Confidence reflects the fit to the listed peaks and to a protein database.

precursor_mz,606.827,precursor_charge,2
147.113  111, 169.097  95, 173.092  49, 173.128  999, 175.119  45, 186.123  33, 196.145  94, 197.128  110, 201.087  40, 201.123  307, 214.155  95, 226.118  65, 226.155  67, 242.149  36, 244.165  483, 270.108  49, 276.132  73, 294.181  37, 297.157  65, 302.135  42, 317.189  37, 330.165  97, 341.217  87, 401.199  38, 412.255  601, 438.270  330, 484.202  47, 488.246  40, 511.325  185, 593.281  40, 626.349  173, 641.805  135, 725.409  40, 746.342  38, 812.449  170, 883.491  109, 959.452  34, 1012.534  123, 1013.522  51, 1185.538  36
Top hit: SIEASVDVPAPK (prob. 0.99)
Molecular formula: C53H89N13O19 | Share of listed intensity explained: 72% | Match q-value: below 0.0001 | Species: Homo sapiens | Stretches of unproven order: S1-I2, P9-A10
Peak assignments: 173.13 is a2; 412.26 is y4; 244.17 is y2; 201.12 is b2; 511.33 is y5; 626.35 is y6; 812.45 is y8; 1012.53 is y10; 147.11 is y1; 197.13 is internal-VP; 883.49 is y9; 330.17 is b3; 169.10 is internal-PA; 226.16 is y2-H2O; 173.09 is internal-EA-CO; 302.14 is internal-SVD; 201.09 is internal-EA; 725.41 is y7; 401.20 is b4

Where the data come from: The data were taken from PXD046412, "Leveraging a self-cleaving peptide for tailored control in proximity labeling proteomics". Species: Homo sapiens. Recorded for this sample: material: cells; extract: streptavidin pull-down of biotinylated proteins. Enzymatic digestion was performed using trypsin. MS used: Q Exactive HF. Peaks come from MaxQuant's processed lists, in which most multiply charged fragments are given as 1+.